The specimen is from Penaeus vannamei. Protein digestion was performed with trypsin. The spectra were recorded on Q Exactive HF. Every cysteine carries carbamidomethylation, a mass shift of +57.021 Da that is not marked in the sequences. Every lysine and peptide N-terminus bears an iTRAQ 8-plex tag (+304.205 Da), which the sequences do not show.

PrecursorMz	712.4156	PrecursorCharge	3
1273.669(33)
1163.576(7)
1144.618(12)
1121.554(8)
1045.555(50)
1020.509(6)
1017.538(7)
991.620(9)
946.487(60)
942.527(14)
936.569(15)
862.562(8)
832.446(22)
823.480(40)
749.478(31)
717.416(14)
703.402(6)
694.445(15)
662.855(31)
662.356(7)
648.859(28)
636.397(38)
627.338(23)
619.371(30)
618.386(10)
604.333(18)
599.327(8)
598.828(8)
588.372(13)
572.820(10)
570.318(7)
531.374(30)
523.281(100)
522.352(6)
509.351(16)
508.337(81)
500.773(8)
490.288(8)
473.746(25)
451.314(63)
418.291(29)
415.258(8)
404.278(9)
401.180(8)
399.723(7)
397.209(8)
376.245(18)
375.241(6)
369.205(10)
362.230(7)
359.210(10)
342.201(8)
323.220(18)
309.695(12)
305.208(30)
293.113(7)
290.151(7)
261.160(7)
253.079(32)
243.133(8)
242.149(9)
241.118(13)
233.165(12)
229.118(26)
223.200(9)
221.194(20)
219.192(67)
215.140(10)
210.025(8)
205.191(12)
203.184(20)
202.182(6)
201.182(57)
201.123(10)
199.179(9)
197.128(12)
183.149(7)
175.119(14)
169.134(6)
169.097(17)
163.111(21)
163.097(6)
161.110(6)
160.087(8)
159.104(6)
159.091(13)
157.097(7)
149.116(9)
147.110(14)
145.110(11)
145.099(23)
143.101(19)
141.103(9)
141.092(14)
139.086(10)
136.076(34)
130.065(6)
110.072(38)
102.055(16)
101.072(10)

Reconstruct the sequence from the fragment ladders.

Charge 3+ and m/z 712.4156 put the neutral mass of the precursor at 2134.225 Da.

y series read C-terminus first; origin at water plus a proton (19.018):
y1 451.314: +432.296 = K(+304.21)
y2 508.337: +57.023 = G
y3 636.397: +128.060 = Q
y4 749.478: +113.081 = L/I
y5 862.562: +113.084 = L/I
y6 991.620: +129.058 = E
Taking the last y ion from MH+ leaves 1143.61 = an unread stretch

The b series is read from the N-terminus and starts from a proton (1.007):
b1 376.245: +375.238 = A with the terminal +304.21
b2 490.288: +114.043 = N
b3 604.333: +114.045 = N
b4 717.416: +113.083 = L/I
b5 832.446: +115.030 = D
b6 946.487: +114.041 = N
b7 1045.555: +99.068 = V
b8 1144.618: +99.063 = V
b9 1273.669: +129.051 = E

The spectrum is assigned to ANNLDNVVEIIQGK, calculated mass 2134.221 Da. The ladders do not distinguish L from I.

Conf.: 99%
Fragment assignments:
- imm. Q, 101.072
- imm. E, 102.055
- VEI internal, 342.201
- y4(2+), 375.241
- b1, 376.245
- y1, 451.314
- b2, 490.288
- y2, 508.337
- b3, 604.333
- y3-H2O, 618.386
- y3-NH3, 619.371
- y3, 636.397
- b4, 717.416
- y4, 749.478
- y12(2+), 823.480
- b5, 832.446
- y5, 862.562
- b6, 946.487
- y6, 991.620
- b7, 1045.555
- b8, 1144.618
- b9, 1273.669